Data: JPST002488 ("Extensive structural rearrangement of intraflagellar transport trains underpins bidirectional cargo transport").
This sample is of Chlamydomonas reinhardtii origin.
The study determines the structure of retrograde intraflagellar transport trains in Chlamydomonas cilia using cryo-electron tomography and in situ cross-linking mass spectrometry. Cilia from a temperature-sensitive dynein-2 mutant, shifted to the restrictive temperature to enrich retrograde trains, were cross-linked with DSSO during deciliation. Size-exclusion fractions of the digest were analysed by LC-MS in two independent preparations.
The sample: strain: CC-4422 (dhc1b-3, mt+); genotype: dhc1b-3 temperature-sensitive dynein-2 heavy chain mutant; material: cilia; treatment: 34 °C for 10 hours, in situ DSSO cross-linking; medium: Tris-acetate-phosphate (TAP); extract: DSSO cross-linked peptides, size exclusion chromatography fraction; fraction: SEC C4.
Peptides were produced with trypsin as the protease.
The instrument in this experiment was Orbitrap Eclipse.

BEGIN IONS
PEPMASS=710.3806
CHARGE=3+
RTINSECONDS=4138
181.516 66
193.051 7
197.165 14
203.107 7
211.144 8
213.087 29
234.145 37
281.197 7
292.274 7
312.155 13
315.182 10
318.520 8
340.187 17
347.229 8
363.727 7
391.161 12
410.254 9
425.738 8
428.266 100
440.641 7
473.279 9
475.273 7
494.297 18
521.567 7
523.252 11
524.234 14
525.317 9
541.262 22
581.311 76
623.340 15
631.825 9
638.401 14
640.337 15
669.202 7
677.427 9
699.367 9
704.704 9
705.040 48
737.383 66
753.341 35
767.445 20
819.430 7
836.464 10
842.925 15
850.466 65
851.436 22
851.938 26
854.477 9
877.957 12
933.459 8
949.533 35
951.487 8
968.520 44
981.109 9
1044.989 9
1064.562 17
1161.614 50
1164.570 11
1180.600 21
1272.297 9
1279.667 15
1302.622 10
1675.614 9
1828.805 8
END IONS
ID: KWIPLESNPDVLNEFISK (99%)
Mods: none; Formula: C99H153N23O29; Monoisotopic mass: 2128.1205 Da; Intensity explained: 70%; Bond coverage: 15 of 17; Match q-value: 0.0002; Source protein: Ubiquitin carboxyl-terminal hydrolase (CHLRE_03g194250v5, A0A2K3DYK1); Position in protein: 6-23; Residues the ladder does not order: K1-W2, S17-K18
Marked peaks:
- b3, 428.266
- y10++, 581.311
- y6, 737.383
- y7, 850.466
- y10, 1161.614
- b8, 968.520
- y2, 234.145
- y8, 949.533
- int(PD), 213.087
- y15++ 13C, 851.938
- int(PLESN), 541.262
- y15++, 851.436
- b10, 1180.600
- b6, 767.445
- y4, 494.297
- y9, 1064.562
- int(PLE), 340.187
- y5, 623.340
- b11++, 640.337
- y15-NH3++, 842.925
- b11, 1279.667
- b5, 638.401
- int(PDV), 312.155
- int(NEF), 391.161
- b7-H2O, 836.464
- b2, 315.182
- precursor-NH3+++, 704.704
- b4, 525.317
- b7, 854.477
- b3-H2O, 410.254
- b11-NH3++, 631.825
- y3, 347.229
- y7++, 425.738
- b8-NH3, 951.487
- int(IP), 211.144
- y8++, 475.273